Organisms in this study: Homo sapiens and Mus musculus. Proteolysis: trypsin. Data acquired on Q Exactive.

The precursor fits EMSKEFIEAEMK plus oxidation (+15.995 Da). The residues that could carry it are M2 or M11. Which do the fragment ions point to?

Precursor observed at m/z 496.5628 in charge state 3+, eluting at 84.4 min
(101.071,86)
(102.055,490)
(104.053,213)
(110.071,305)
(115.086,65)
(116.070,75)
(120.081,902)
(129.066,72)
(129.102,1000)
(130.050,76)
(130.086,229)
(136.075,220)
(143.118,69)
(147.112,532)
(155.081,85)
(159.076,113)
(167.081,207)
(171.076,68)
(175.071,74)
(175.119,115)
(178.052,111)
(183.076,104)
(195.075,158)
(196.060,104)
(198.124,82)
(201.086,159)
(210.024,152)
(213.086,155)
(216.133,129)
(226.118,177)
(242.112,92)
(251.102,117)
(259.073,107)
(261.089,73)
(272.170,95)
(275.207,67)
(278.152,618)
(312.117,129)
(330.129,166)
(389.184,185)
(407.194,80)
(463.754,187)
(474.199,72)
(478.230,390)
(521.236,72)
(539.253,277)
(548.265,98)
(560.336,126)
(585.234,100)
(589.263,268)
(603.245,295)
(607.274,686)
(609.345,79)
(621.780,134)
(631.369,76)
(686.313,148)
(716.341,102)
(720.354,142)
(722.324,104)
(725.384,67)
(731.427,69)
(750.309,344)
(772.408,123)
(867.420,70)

The answer is M2, corresponding to EM(ox)SKEFIEAEMK. A fit to y2 at 278.152, y4 at 478.230 and y5 at 607.274 is obtained with M2 and not with M11.

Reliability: 99%
Explained peaks:
y1	147.112
y2	278.152
y3	407.194
y4	478.230
y5	607.274
y6	720.354
y7	867.420
y1-H2O	129.102
y1-NH3	130.086
y3-H2O	389.184
y5-H2O	589.263
b2-CH4SO	213.086
b2-H2O	259.073
b4-H2O	474.199
b5-H2O	603.245
b6-H2O	750.309
a1	102.055
internal-EA-H2O	183.076
internal-SK-H2O	198.124
internal-EA	201.086
internal-SK	216.133
internal-EM	261.089
internal-EAE-H2O	312.117
internal-EAE	330.129
M immonium	104.053
F immonium	120.081